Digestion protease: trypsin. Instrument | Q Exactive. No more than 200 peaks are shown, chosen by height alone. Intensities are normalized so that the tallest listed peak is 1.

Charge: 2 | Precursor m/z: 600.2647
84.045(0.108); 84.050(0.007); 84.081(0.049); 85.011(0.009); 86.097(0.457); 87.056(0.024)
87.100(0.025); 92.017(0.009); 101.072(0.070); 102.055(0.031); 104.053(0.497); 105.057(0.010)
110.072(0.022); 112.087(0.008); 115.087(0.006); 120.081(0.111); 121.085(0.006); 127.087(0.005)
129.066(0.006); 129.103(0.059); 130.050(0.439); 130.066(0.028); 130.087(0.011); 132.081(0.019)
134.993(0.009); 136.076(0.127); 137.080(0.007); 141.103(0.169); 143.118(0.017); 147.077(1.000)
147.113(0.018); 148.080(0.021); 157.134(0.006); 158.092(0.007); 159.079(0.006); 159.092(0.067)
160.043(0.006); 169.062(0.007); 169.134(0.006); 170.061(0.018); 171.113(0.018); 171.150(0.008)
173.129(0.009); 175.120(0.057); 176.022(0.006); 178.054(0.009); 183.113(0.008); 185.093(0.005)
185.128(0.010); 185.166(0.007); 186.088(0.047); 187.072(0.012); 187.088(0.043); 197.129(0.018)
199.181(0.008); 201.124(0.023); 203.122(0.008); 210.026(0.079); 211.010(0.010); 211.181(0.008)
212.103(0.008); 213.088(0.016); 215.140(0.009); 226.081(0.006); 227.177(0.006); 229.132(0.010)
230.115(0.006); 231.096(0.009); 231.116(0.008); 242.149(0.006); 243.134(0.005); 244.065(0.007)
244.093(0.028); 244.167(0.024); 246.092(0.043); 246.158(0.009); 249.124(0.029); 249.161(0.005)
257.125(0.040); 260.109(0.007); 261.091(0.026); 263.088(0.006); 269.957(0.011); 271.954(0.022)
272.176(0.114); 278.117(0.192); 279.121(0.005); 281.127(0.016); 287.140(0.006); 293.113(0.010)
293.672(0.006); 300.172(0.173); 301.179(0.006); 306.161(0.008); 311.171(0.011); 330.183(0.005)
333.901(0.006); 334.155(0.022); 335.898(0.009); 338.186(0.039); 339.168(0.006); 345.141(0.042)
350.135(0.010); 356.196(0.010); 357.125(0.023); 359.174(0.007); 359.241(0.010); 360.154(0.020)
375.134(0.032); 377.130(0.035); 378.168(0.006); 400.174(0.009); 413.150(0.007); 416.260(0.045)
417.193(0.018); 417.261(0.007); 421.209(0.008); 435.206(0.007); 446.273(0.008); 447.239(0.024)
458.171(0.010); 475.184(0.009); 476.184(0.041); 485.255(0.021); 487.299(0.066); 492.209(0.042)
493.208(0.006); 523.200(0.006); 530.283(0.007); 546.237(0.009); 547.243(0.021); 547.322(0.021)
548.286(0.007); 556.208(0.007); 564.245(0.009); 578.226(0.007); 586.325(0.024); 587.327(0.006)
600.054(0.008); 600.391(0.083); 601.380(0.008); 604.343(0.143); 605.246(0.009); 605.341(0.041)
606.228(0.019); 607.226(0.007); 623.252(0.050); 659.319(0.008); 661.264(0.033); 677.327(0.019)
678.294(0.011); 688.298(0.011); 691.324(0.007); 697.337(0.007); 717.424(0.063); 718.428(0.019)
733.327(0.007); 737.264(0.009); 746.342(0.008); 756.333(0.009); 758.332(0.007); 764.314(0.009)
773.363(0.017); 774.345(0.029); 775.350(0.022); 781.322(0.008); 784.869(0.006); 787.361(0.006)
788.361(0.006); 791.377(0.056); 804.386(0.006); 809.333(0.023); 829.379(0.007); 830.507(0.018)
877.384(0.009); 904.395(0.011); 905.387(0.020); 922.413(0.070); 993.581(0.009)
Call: IWFTENMMQ
ID confidence: 98%
Mods: none | Formula: C54H78N12O15S2 | Calculated mass: 1198.5151 Da | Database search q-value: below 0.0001
Labelled peaks: 147.077 y1, 278.117 y2, 523.200 y4, 300.172 b2, 447.239 b3, 548.286 b4, 677.327 b5, 791.377 b6, 922.413 b7, 129.066 y1-H2O, 130.050 y1-NH3, 260.109 y2-H2O, 261.091 y2-NH3, 530.283 b4-H2O, 659.319 b5-H2O, 773.363 b6-H2O, 774.345 b6-NH3, 904.395 b7-H2O, 905.387 b7-NH3, 272.176 a2, 213.088 int(TE-H2O), 226.081 int(EN-H2O), 231.096 int(TE), 244.093 int(EN), 246.092 int(NM), 249.124 int(FT), 263.088 int(MM), 306.161 int(WF-CO), 334.155 int(WF), 345.141 int(TEN), 357.125 int(ENM-H2O), 360.154 int(FTE-H2O), 375.134 int(ENM), 377.130 int(NMM), 378.168 int(FTE), 417.193 int(WFT-H2O), 435.206 int(WFT), 476.184 int(TENM), 492.209 int(FTEN), 564.245 int(WFTE), 84.045 Imm-E-H2O, 86.097 Imm-L/I, 87.056 Imm-N, 101.072 Imm-Q, 102.055 Imm-E, 104.053 Imm-M, 120.081 Imm-F, 159.092 Imm-W, 87.100 Imm-L/I+i, 105.057 Imm-M+i, 121.085 Imm-F+i, 148.080 y1+i, 279.121 y2+i, 493.208 int(FTEN)+i, 775.350 b6-NH3+i